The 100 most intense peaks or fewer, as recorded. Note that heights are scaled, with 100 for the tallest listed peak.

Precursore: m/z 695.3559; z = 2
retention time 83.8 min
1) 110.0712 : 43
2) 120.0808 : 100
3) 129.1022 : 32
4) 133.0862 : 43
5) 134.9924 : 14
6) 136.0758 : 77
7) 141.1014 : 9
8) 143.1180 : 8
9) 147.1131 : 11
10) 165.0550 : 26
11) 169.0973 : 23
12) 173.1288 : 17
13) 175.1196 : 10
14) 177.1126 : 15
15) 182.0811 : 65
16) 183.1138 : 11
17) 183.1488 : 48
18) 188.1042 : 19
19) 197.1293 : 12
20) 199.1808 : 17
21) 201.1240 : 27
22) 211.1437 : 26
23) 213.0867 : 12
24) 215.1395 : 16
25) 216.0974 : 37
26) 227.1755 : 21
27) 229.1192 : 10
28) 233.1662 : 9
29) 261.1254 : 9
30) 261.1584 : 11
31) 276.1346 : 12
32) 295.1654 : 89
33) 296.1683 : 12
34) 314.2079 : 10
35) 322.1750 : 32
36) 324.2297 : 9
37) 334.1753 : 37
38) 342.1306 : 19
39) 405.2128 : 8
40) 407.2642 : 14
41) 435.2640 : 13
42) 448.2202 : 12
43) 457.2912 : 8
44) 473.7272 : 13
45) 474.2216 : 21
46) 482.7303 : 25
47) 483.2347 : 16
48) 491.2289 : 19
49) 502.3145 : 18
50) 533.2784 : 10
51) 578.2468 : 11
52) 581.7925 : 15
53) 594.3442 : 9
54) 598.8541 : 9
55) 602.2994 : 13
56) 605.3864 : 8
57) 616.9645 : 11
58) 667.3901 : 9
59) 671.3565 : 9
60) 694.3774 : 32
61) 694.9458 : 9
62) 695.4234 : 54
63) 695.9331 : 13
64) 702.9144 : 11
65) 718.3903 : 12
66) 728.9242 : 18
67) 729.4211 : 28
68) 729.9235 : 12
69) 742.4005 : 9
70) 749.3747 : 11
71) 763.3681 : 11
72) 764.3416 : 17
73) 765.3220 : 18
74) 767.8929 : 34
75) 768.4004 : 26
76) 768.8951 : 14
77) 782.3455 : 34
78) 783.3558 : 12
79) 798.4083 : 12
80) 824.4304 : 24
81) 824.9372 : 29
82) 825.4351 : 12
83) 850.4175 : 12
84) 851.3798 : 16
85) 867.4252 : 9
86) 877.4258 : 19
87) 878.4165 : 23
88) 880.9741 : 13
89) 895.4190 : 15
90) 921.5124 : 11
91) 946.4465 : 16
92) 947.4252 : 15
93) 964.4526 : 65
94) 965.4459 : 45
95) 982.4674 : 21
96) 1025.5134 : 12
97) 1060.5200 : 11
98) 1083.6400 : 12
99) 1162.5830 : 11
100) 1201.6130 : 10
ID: NTFQSGFLSILY, high
PTMs: none | Molecular formula: C66H96N14O19 | Mass error: -0.3 ppm | Intensity explained: 33% | Bonds covered: 8 of 11 | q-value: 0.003 | Order taken from the database: N1-T2, F3-Q4, G6-F7
Labelled peaks: 182.0811 [y1], 295.1654 [y2], 216.0974 [b2], 491.2289 [b4], 578.2468 [b5], 782.3455 [b7], 895.4190 [b8], 982.4674 [b9], 764.3416 [b7-H2O], 765.3220 [b7-NH3], 877.4258 [b8-H2O], 878.4165 [b8-NH3], 964.4526 [b9-H2O], 188.1042 [a2], 314.2079 [int(LSI)], 405.2128 [int(SGFL)], 120.0808 [Imm-F], 136.0758 [Imm-Y], 296.1683 [y2+i], 783.3558 [b7+i]

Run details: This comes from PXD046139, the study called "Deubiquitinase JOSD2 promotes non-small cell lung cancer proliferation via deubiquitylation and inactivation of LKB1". The specimen is from Homo sapiens. Recorded for this sample: material: cell lysate affinity pull-down. Cleavage enzyme: trypsin. The spectra come from Q Exactive Plus, and fragmentation was by HCD.